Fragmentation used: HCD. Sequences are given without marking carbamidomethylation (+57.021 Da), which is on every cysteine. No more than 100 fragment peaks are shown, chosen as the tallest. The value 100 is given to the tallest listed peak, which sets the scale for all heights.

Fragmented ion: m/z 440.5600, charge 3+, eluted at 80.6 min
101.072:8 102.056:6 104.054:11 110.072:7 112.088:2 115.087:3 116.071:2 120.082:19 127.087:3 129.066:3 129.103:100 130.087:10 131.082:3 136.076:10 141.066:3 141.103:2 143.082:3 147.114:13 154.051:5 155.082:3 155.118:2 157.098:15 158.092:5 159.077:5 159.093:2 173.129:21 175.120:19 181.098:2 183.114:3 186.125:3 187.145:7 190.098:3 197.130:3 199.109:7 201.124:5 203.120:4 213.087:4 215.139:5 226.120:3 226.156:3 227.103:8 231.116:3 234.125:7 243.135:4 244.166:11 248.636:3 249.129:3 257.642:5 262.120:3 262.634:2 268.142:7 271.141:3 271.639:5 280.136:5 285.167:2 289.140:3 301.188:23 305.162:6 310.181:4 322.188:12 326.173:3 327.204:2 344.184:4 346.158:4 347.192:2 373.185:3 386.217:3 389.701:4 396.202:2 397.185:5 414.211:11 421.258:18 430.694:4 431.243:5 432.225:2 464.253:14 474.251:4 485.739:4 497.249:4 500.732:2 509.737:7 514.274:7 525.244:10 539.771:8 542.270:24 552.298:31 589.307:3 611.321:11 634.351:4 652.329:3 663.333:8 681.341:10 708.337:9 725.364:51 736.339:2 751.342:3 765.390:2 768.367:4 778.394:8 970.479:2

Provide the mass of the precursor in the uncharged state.
Take the m/z, subtract 1.00728, multiply what remains by 3, and you get 1318.658 Da.

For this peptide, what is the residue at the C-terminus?
R, arginine.

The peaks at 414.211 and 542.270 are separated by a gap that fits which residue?
Observed difference: 128.059. Matching residue: glutamine (Q). Residue mass: 128.059.

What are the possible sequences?
1. QREQPEMVFR (good, 90%)

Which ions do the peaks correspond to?
101.072 a1+, 102.056 immonium E, 104.054 immonium M, 112.088 immonium R-NH3, 120.082 immonium F, 158.092 y1-NH3+, 175.120 y1+, 262.634 b4-H2O++, 268.142 b2-NH3+, 271.639 b4++, 285.167 b2+, 305.162 y2-NH3+, 322.188 y2+, 386.217 a3+, 389.701 y6++, 396.202 b3-H2O+, 397.185 b3-NH3+, 414.211 b3+, 421.258 y3+, 509.737 y8-NH3++, 514.274 a4+, 525.244 b4-NH3+, 542.270 b4+, 552.298 y4+, 663.333 y5-H2O+, 681.341 y5+, 751.342 b6-NH3+, 768.367 b6+, 778.394 y6+

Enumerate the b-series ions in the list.
b2, b3, b4 and b6.

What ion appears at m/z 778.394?
m/z 778.394, ion y6+, the last 6 residues (PEMVFR), charge 1+.

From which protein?
Protein transport protein Sec24D (SEC24D, O94855), residues 992 to 1001.